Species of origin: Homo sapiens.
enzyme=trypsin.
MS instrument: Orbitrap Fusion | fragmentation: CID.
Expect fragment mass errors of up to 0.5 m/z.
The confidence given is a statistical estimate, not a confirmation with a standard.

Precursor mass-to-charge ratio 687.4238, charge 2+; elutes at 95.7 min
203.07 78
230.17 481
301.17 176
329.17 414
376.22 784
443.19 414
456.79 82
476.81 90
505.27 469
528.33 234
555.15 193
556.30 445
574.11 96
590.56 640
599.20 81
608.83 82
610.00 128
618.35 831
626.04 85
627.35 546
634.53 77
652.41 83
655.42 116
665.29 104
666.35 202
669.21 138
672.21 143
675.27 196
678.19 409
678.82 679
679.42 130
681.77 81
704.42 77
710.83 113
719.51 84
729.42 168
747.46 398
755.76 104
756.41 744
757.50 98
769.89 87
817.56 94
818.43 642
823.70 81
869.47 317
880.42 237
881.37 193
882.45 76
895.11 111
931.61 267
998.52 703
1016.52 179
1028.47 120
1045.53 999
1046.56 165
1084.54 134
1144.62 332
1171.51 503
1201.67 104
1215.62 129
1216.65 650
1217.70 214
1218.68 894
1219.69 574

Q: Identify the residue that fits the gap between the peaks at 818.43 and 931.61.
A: The separation is 113.18, consistent with leucine or isoleucine (L/I) at residue mass 113.08.

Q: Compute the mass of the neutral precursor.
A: Computed: 1372.833 Da. Method: (m/z − 1.00728) × 2.

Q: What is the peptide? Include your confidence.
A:
1. [+229.1629]-VNLAELEK[+229.1629] (99%)

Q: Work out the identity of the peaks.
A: a1 = 301.17, b1 = 329.17, y1 = 376.22, b2 = 443.19, y2 = 505.27, a3 = 528.33, b3 = 556.30, y3 = 618.35, b4 = 627.35, precursor-H2O++ = 678.82, y4-H2O = 729.42, y4 = 747.46, b5 = 756.41, b5 isotope = 757.50, y5 = 818.43, b6 = 869.47, y6 = 931.61, b7 = 998.52, y7 = 1045.53, y7 isotope = 1046.56

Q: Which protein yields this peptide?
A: Disheveled-associated activator of morphogenesis 2 (DAAM2, Q86T65), residues 872 to 879.

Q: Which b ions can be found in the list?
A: b1, b2, b3, b4, b5, b6 and b7.

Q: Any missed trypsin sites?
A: Missed cleavages: none.